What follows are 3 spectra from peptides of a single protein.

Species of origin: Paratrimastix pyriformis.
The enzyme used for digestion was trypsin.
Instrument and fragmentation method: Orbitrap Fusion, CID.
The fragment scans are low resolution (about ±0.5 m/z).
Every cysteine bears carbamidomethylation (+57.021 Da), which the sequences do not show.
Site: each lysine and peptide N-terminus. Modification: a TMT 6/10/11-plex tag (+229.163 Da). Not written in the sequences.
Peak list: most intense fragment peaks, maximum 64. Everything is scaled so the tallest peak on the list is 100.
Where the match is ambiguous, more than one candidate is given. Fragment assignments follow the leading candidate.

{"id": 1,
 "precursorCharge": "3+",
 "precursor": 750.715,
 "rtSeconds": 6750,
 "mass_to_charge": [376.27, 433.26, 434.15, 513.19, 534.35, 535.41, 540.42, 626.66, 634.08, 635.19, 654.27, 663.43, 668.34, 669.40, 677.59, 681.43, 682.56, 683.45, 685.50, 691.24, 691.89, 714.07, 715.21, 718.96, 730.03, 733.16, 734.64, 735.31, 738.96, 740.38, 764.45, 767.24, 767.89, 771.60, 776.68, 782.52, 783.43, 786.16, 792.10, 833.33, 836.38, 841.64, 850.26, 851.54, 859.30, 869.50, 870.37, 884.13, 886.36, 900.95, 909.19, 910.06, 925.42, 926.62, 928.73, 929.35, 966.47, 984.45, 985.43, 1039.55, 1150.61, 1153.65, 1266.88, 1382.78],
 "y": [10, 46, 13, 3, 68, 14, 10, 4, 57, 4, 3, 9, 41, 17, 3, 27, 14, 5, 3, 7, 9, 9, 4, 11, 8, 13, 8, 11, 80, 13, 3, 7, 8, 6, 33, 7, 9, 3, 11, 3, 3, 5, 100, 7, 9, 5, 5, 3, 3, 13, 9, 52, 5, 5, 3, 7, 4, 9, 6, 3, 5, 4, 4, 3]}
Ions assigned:
- y1, 376.27
- y2, 433.26
- y2 iso1, 434.15
- y3, 534.35
- y3 iso1, 535.41
- b2 or y8-H2O^2, 540.42
- b9^2, 634.08
- y11^2 or y4-H2O, 663.43
- b3, 668.34
- b3 iso1, 669.40
- y4, 681.43
- y4 iso1, 682.56
- b10^2, 691.24
- b11^2, 735.31
- y5-H2O, 764.45
- b12-H2O^2, 776.68
- y5, 782.52
- y13^2, 792.10
- y6-H2O, 851.54
- b13^2, 859.30
- y6, 869.50
- b5, 925.42
- y7-H2O, 966.47
- y7, 984.45
- y7 iso1, 985.43
- b7, 1039.55
- b8, 1153.65
Ranking:
#1 YFQPCGGNLDSTFTGK: 99%

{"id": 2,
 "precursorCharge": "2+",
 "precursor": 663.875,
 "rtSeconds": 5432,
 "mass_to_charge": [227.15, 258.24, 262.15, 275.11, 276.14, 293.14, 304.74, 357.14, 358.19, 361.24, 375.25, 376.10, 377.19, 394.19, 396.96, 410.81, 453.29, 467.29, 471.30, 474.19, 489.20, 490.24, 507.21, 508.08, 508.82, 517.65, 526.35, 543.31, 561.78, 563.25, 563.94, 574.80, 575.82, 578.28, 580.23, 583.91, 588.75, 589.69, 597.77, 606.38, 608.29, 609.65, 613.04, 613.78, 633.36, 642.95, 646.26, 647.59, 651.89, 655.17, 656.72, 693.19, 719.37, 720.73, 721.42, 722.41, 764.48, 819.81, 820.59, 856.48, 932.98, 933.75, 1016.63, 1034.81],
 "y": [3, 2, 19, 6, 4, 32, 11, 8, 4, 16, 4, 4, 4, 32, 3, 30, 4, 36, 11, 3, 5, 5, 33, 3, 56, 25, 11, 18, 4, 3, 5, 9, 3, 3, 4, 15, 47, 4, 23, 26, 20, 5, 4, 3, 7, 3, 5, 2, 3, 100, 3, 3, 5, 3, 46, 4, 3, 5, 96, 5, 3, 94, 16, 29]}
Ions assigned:
- y2-H2O, 275.11
- y2, 293.14
- b4^2, 361.24
- y3-NH3, 377.19
- y3, 394.19
- b5^2, 410.81
- b2-H2O, 453.29
- b6^2, 467.29
- b2, 471.30
- y4-H2O, 489.20
- y4-NH3, 490.24
- y4, 507.21
- y4 iso1, 508.08
- y5, 606.38
- b3, 608.29
- prec-H2O^2, 655.17
- y6, 719.37
- b4, 721.42
- b4 iso1, 722.41
- b5, 820.59
- y7, 856.48
- b6, 933.75
- b7-H2O, 1016.63
- b7, 1034.81
Ranking:
#1 QIHIVLTCN: 99%

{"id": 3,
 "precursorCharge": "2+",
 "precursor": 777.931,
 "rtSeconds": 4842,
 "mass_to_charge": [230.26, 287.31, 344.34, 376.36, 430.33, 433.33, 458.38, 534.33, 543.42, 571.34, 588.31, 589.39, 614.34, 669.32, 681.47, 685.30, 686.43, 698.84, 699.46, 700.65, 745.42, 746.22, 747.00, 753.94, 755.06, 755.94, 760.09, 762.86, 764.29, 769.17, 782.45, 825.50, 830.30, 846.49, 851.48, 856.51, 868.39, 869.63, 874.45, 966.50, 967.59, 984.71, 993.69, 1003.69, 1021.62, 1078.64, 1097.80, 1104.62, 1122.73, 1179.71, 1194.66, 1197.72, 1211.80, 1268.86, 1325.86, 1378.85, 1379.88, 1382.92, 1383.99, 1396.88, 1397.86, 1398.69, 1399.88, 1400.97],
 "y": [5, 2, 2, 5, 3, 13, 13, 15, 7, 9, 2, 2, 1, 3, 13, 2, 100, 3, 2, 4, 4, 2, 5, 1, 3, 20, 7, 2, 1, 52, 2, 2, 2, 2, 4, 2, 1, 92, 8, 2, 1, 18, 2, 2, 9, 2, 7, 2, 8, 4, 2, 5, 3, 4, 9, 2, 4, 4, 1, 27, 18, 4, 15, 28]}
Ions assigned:
- b1, 287.31
- b2, 344.34
- y1, 376.36
- a3, 430.33
- y2, 433.33
- b3, 458.38
- y3, 534.33
- a4, 543.42
- b4, 571.34
- b5-NH3, 669.32
- y4, 681.47
- b5, 686.43
- a6, 745.42
- prec-H2O^2, 769.17
- a7, 846.49
- y6-H2O, 851.48
- b7-H2O, 856.51
- y6, 869.63
- b7, 874.45
- y7, 984.71
- a8, 993.69
- b8-H2O, 1003.69
- b8, 1021.62
- y8, 1097.80
- b9-H2O, 1104.62
- b9, 1122.73
- b10, 1179.71
- y9, 1211.80
- y10, 1268.86
Ranking:
#1 GGNLDSTFTGK: 99%

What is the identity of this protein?
Autophagy-related protein 27 (PAPYR_4120, A0ABQ8UKJ7).

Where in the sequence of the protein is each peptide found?
YFQPCGGNLDSTFTGK (56-71), GGNLDSTFTGK (61-71), QIHIVLTCN (133-141).

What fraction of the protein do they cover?
They account for 25 of the protein's 250 residues (10%).